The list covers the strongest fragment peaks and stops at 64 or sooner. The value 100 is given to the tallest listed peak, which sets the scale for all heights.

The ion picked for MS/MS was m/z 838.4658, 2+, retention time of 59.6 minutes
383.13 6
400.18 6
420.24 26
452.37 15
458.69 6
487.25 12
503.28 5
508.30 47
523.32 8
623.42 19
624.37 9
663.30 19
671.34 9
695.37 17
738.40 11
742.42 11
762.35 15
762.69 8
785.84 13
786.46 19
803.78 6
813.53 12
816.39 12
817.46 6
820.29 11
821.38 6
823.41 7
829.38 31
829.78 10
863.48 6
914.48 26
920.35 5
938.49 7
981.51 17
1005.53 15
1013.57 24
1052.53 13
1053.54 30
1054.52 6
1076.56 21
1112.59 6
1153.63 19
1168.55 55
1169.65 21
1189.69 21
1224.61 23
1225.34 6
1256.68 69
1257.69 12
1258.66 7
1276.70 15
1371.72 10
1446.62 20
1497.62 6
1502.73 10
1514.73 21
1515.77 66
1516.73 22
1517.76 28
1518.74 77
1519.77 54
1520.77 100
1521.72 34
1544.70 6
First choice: (tmtpro)-DSGVVTAAALSPQR (0.99)
Mods: a TMTpro tag on the N-terminus
Error: -3.3 ppm
Matched intensity: 30%
Backbone bonds with an ion: 11 of 13
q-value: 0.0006
Residues the ladder does not order: P12-R14
Interpreted peaks:
y3 +PQR	400.18
y4 +S	487.25
y6 +AL	671.34
y7 +A	742.42
y8 +A	813.53
y9 +T	914.48
y10 +V	1013.57
y11 +V	1112.59
y12 +G	1169.65
y13 +S	1256.68
b1 +(tmtpro)-D	420.24
b4 +SGV	663.30
b5 +V	762.35
b6 +T	863.48
b8 +AA	1005.53
b9 +A	1076.56
b10 +L	1189.69
b11 +S	1276.70
y3-NH3	383.13
precursor-H2O++	829.38
y13 isotope	1257.69

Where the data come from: Source organism: Streptomyces formicae. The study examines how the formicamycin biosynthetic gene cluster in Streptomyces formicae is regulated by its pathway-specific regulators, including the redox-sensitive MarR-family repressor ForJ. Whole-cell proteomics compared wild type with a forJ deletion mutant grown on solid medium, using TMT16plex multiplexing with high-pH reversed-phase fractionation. Sample details: material: whole-cell biomass; medium: SFM agar; time: 5 days growth. Enzyme used for proteolysis: trypsin. Spectra were acquired by CID fragmentation; the instrument was Orbitrap Eclipse. Fragments were measured at unit resolution, so match them within 0.5 m/z.